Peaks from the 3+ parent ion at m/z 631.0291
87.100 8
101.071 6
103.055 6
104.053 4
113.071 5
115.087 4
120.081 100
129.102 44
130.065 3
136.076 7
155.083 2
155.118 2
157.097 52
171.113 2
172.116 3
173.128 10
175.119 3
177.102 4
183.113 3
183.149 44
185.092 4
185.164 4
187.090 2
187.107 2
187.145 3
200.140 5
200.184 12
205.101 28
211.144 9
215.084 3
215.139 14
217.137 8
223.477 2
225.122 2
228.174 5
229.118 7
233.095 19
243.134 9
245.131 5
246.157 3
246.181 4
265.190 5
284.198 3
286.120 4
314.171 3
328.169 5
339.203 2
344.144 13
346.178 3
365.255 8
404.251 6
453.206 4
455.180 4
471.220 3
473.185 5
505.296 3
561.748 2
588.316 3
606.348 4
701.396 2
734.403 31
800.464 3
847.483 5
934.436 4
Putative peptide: VKVCTVIGFPLGATTSAVK
Match confidence: good, 90%
Theoretical neutral mass: 1890.0649 Da
Matched intensity: 37%
Backbone bonds with an ion: 8 of 18
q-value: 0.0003
Source protein: Deoxyribose-phosphate aldolase (deoC, A0A0B6A9R5)
Residues: 58-76
Organism: Priestia megaterium
Measured neutral mass: 1890.065 Da
Residues whose order the peaks leave open: V1-K2, V3-G8, F9-P10, G12-A13, S16-A17, V18-K19
Peak identities: 120.08 imm F | 129.10 y1-H2O | 155.12 b3-H2O++ | 211.14 b2-NH3 | 228.17 b2 | 246.18 y2 | 339.20 PLGA internal | 404.25 y4 | 505.30 y5 | 606.35 y6 | 734.40 y8 | 800.46 b8 | 847.48 y9

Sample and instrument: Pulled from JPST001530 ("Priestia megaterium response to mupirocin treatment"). Organism of origin: Priestia megaterium NBRC 15308 = ATCC 14581. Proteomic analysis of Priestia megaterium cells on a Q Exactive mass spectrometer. Sample conditions: strain: NBRC 15308 (ATCC 14581). Peptides were generated by digestion with trypsin. Analysis was carried out on Q Exactive.